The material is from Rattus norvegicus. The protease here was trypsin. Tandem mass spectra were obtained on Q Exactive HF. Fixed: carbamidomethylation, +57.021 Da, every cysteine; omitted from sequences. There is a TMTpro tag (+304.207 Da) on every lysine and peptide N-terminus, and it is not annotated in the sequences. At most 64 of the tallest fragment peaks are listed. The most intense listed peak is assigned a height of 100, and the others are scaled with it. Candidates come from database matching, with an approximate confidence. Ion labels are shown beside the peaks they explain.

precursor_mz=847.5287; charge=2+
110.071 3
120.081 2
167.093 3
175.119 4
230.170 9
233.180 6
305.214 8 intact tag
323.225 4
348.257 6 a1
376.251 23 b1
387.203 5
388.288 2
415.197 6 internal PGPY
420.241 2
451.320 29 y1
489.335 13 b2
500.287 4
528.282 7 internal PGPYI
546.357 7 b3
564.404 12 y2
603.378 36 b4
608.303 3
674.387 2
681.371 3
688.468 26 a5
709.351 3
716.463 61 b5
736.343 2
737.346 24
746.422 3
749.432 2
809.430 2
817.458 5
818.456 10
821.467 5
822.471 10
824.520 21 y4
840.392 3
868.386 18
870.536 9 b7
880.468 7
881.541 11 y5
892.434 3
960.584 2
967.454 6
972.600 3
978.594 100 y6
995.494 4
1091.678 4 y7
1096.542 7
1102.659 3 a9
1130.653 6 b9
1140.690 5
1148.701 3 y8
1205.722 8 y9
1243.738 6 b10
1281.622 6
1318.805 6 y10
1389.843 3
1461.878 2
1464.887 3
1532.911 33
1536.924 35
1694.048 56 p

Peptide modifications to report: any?
None to report.

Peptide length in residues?
11 residues in total.

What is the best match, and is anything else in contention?
ALGGLPGPYIK
Assignment confidence: 0.99

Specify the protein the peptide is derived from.
Inosine triphosphate pyrophosphatase (Itpa, D3ZW55), residues 79 to 89.